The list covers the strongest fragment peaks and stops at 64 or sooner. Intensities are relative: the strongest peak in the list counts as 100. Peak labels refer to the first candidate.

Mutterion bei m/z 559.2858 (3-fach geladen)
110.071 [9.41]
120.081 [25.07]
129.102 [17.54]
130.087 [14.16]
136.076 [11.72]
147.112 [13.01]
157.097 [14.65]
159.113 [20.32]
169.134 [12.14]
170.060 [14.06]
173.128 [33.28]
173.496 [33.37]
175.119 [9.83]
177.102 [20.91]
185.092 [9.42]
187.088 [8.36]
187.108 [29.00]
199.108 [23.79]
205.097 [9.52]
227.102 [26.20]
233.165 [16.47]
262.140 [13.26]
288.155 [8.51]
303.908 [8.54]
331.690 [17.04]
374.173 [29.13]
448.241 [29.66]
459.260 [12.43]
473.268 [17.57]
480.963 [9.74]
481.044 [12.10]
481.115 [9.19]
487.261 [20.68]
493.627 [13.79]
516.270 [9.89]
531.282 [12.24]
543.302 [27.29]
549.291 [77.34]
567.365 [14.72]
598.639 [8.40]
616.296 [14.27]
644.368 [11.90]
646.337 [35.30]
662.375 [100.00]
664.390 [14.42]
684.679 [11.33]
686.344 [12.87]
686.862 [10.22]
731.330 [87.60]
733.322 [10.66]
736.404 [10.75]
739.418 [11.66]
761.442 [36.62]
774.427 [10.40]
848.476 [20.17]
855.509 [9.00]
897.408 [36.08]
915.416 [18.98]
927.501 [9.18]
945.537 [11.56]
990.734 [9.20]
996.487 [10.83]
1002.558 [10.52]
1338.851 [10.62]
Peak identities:
147.112  y1
262.140  y2
448.241  y3
549.291  y4
662.375  y5
331.690  y5++
761.442  y6
848.476  y7
945.537  y8
473.268  y8++
227.102  b2
374.173  b3
487.261  b4
616.296  b5
731.330  b6
915.416  b8
129.102  y1-H2O
130.087  y1-NH3
531.282  y4-H2O
644.368  y5-H2O
897.408  b8-H2O
996.487  b9-H2O
199.108  a2
459.260  a4
157.097  internal PS-CO
159.113  internal SV-CO
185.092  internal PS
187.108  internal SV
288.155  internal TK[+58.0055]
516.270  internal LTK[+58.0055]D
120.081  imm(F)
Interpretation: PEFLEDPSVLTK[+58.0055]DK 75%
Observed mass: 1674.836 Da

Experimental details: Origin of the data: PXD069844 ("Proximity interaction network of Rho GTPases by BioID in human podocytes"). The sample derives from Homo sapiens. Recorded for this sample: material: immortalized podocytes, streptavidin pulldown; treatment: BioID bait Rac1; genotype: nucleotide-free mutant. The protease used was trypsin. Spectrometer: Orbitrap Fusion.